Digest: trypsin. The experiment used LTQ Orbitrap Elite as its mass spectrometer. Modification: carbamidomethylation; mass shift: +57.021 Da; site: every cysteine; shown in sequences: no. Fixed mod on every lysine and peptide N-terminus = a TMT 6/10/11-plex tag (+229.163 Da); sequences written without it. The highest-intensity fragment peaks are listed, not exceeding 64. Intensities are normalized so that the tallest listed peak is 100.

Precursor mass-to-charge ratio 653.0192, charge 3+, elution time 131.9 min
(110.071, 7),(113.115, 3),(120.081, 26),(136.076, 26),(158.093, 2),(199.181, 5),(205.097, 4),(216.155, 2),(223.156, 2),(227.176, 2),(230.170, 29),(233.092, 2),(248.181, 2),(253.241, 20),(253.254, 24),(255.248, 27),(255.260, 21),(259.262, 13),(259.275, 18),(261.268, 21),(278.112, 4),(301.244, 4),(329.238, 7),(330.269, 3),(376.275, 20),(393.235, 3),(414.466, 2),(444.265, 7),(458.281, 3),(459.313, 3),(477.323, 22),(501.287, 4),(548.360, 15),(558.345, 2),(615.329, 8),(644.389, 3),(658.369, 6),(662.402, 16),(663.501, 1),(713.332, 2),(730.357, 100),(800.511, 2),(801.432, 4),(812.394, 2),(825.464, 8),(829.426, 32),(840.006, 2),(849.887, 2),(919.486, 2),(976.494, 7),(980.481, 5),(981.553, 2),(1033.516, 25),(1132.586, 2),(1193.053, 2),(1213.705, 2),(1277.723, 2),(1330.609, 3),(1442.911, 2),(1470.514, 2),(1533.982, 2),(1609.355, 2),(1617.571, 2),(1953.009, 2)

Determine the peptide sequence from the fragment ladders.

In neutral form, the 3+ precursor at m/z 653.0192 has a mass of 1956.036 Da.

Here is the y series, read from the C-terminus and starting from water plus a proton (19.018):
y1 376.275: +357.257 = K(+229.16)
y2 477.323: +101.048 = T
y3 548.360: +71.037 = A
y4 662.402: +114.042 = N
y5 825.464: +163.062 = Y
y 981.553: +156.089 = a gap (could be R, or G + V, in either order)
Whole peptide (MH+) minus the last y ion: 975.49 = an unresolved gap

Take a proton (1.007) as the start and read the b series from the N-terminus:
b1 329.238: +328.231 = V with the terminal +229.16
b2 444.265: +115.027 = D
b3 501.287: +57.022 = G
b4 615.329: +114.042 = N
b5 730.357: +115.028 = D
b6 829.426: +99.069 = V
b7 976.494: +147.068 = F
b8 1033.516: +57.022 = G
b9 1132.586: +99.070 = V

VDGNDVFGVYNATK is the matched peptide, and its calculated mass is 1956.036 Da.

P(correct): 99%
Annotation:
- 120.081: imm(F)
- 136.076: imm(Y)
- 205.097: internal FG
- 230.170: cleaved tag
- 278.112: internal YN
- 301.244: a1
- 329.238: b1
- 376.275: y1
- 444.265: b2
- 459.313: y2-H2O
- 477.323: y2
- 501.287: b3
- 548.360: y3
- 615.329: b4
- 644.389: y4-H2O
- 662.402: y4
- 713.332: b5-NH3
- 730.357: b5
- 801.432: a6
- 812.394: b6-NH3
- 825.464: y5
- 829.426: b6
- 976.494: b7
- 981.553: y7
- 1033.516: b8
- 1132.586: b9